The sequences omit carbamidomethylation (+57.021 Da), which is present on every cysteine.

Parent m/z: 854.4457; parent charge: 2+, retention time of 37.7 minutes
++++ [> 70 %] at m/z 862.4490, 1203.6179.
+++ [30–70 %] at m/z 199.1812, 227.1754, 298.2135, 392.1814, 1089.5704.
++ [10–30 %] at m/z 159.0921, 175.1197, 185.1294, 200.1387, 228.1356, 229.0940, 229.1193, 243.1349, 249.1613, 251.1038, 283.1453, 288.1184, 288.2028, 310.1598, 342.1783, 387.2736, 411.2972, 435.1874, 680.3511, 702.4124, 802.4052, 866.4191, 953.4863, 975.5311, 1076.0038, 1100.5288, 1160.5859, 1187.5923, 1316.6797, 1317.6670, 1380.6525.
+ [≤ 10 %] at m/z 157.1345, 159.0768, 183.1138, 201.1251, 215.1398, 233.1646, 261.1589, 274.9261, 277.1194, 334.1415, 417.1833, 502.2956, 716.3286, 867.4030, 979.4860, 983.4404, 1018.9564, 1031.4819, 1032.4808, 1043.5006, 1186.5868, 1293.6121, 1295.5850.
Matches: {"IDYINNICSLDVLR": 0.99}
Modifications: only the fixed ones
Elemental formula: C74H122N20O24S
Theoretical neutral mass: 1706.8662 Da
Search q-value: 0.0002
Order not shown by the fragments: I1-D2, S9-L10
Ions assigned: 175.12 = y(1)+, 200.14 = IN-CO internal, 201.13 = a(2)+, 228.14 = IN internal, 229.09 = NN internal, 229.12 = b(2)+, 288.20 = y(2)+, 342.18 = INN internal, 387.27 = y(3)+, 392.18 = b(3)+, 502.30 = y(4)+, 702.41 = y(6)+, 716.33 = b(6)-NH3+, 862.45 = y(7)+, 975.53 = y(8)+, 1089.57 = y(9)+, 1186.59 = y(10)-NH3+, 1187.59 = y(10)-NH3+ isotope, 1203.62 = y(10)+, 1316.68 = y(11)+

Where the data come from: The sample: organism: Plasmodium falciparum; strain: NF54; extract: streptavidin pull-down of biotinylated proteins; method: nanoLC-MS/MS Orbitrap Exploris 480 DDA positive mode. The protein sample was treated with trypsin for digestion. Fragmentation technique: HCD.